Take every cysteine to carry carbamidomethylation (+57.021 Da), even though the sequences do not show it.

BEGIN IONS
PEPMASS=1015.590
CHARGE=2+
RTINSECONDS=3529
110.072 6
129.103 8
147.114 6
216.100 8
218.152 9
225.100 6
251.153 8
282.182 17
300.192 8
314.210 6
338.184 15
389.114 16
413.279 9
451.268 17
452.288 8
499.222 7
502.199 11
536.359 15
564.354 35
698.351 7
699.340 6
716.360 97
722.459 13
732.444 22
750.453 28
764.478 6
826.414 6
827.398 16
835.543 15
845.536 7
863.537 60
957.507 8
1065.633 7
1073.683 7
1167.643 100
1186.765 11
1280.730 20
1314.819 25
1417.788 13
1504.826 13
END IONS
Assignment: VSLLLSHLPLLQPGNTEAK
P(correct): 0.99
Other candidates: nothing close
PTMs: none
Formula: C92H156N24O27
Calculated mass: 2029.1572 Da
Backbone bonds with an ion: 11 of 18
Protein match: Protein Smaug homolog 2 (SAMD4B, Q5PRF9)
Species: Homo sapiens
Assignments: 110.072 imm. H | 129.103 y1-18 | 147.114 y1 | 216.100 int NT | 218.152 y2 | 225.100 int SH | 251.153 int HL | 282.182 b3-18 | 300.192 b3 | 314.210 int SLL | 338.184 int LSH | 413.279 b4 | 451.268 int LLSH | 452.288 int PLLQ | 698.351 y7-18 | 699.340 y7-17 | 716.360 y7 | 722.459 a7 | 732.444 b7-18 | 750.453 b7 | 826.414 y8-18 | 827.398 y8-17 | 835.543 a8 | 845.536 b8-18 | 863.537 b8 | 957.507 y9 | 1073.683 b10 | 1167.643 y11 | 1186.765 b11 | 1280.730 y12 | 1314.819 b12 | 1417.788 y13 | 1504.826 y14

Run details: The biological source of the sample is Homo sapiens. Spectra were acquired by HCD fragmentation.